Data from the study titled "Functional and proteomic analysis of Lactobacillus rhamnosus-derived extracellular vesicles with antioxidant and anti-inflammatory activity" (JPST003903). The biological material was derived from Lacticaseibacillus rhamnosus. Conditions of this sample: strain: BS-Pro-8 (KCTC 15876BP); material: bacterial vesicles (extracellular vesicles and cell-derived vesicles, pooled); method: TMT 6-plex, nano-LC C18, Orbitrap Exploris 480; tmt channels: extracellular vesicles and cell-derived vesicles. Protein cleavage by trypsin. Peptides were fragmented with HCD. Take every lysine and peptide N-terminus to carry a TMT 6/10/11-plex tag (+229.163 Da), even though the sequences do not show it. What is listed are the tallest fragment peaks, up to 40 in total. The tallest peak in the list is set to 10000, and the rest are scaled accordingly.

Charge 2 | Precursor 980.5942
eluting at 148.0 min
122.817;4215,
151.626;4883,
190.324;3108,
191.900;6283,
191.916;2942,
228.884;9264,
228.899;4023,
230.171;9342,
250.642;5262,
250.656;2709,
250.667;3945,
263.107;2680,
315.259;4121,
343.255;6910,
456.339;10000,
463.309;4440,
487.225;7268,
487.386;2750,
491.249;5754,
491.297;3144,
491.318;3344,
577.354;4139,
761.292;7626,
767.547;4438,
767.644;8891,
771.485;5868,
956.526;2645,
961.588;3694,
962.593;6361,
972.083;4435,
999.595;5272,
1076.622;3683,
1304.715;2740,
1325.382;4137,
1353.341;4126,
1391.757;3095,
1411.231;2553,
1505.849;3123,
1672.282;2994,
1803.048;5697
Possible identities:
1. LILSDIDGTLLNSK (confident)
Modifications: only the fixed ones
Molecular formula: C82[13C]8H156N18[15N]2O27
Calculated monoisotopic mass: 1959.1658 Da
Precursor error: +4.1 ppm
Intensity explained: 35%
Bond coverage: 9 of 13
Assignments:
| m/z | ion |
|---|---|
| 230.171 | tag ion |
| 315.259 | a(1) |
| 343.255 | b(1) |
| 456.339 | b(2) |
| 463.309 | y(2) |
| 577.354 | y(3) |
| 771.485 | b(5) |
| 961.588 | y(7) |
| 972.083 | parent-NH3^2+ |
| 999.595 | b(7) |
| 1076.622 | y(8) |
| 1304.715 | y(10) |
| 1391.757 | y(11) |